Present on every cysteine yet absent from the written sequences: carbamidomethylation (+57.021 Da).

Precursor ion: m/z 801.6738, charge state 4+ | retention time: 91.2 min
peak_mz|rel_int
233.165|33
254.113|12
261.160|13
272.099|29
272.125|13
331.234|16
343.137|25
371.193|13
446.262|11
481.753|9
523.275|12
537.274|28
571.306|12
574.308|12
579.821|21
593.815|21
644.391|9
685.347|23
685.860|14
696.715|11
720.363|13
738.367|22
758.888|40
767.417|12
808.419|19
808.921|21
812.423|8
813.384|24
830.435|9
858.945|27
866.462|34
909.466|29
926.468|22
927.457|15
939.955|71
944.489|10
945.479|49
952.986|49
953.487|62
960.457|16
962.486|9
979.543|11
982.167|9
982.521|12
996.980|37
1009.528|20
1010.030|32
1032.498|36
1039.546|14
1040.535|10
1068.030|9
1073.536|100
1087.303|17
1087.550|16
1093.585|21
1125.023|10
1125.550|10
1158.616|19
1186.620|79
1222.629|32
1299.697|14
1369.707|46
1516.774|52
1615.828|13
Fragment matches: 1073.536 is b9, 1186.620 is b10, 953.487 is y16++ 13C, 1516.774 is y12, 952.986 is y16++, 945.479 is b8, 1369.707 is y11, 758.888 is y12++, 866.462 is y7, 233.165 is a2, 1010.030 is y17++ 13C, 1222.629 is y10, 909.466 is y15++, 537.274 is b9++, 858.945 is y14++, 685.347 is y11++, 738.367 is y6, 593.815 is b10++, 1093.585 is y9, 808.921 is y13++ 13C, 1009.528 is y17++, 808.419 is y13++, 331.234 is y3, 927.457 is b8-H2O, 1299.697 is b11, 720.363 is y6-H2O, 261.160 is b2, 1615.828 is y13, 982.521 is b17-H2O++, 446.262 is y4, 979.543 is y8, 982.167 is b25+++, 644.391 is b5
Possible peptides:
  LFNLREGDQLLSTTVFFENIKYEDALK	99%
Mods: none | Calculated mass: 3202.6550 Da | Bond coverage: 19 of 26

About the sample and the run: The biological source of the sample is Homo sapiens. Sample details: strain: U2OS; treatment: hydroxyurea; time: 24 h; extract: His10-SUMO-2 conjugate purification (denaturing). Enzymatic digestion was performed using trypsin. Fragmentation type: HCD.